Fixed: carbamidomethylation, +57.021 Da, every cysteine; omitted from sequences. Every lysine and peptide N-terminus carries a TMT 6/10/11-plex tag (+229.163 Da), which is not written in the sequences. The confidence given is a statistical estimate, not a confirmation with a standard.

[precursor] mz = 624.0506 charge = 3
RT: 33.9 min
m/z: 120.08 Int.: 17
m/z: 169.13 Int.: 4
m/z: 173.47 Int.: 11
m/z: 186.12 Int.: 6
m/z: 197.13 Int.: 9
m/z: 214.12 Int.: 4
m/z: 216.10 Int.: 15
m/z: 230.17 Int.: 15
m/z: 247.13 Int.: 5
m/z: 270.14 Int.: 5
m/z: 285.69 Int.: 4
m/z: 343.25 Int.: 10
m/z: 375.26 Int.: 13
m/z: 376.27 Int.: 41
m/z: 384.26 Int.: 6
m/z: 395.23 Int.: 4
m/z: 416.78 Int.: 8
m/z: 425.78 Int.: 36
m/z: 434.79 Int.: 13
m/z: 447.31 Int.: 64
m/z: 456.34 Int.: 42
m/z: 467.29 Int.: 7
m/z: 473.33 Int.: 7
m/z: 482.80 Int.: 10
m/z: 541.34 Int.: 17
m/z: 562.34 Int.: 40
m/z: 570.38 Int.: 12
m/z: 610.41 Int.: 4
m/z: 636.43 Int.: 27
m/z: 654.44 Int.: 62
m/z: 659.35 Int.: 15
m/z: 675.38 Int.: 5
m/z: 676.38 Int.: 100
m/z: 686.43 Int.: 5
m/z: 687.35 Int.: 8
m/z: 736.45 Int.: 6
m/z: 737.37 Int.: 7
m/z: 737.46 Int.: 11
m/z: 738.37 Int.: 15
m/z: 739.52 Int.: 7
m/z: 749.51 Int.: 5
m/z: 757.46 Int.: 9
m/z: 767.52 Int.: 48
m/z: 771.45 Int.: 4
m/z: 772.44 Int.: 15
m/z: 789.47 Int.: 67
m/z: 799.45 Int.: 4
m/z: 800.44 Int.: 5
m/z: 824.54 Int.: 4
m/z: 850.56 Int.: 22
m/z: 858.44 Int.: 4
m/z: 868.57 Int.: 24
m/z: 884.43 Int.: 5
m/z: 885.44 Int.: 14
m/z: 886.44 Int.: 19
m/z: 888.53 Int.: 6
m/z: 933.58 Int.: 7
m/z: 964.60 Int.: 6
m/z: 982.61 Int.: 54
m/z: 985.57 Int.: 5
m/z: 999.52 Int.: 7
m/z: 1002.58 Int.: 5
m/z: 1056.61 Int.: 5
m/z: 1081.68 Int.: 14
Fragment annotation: y1 = 376.27 | y2 = 447.31 | y3 = 562.34 | y4 = 676.38 | y5 = 789.47 | y6 = 888.53 | y7 = 1002.58 | b1 = 343.25 | b2 = 456.34 | b4 = 654.44 | b5 = 767.52 | b6 = 868.57 | b7 = 982.61 | b8 = 1081.68 | y4-NH3 = 659.35 | y5-H2O = 771.45 | y5-NH3 = 772.44 | b4-H2O = 636.43 | b5-H2O = 749.51 | b6-H2O = 850.56 | b7-H2O = 964.60 | a5 = 739.52 | internal NV-CO = 186.12 | internal NV = 214.12 | internal TN = 216.10 | tag ion = 230.17
Candidates: {"LLPTLTNVLNDAK": "almost certain"}
Modified residues: only the fixed ones | Precursor error: -2.2 ppm | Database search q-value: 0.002 | Taxon: Chaetomium thermophilum | Residues whose order the peaks leave open: P3-T4

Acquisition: The sample was obtained from Thermochaetoides thermophila. The sample: strain: CGMCC 3.17990; material: mycelium; medium: CCM medium; time: 3 days growth; temperature: 30, 50 and 55 °C mixed in one TMT set; fraction: 5. Enzyme: trypsin. Fragmentation: HCD; instrument: Q Exactive Plus.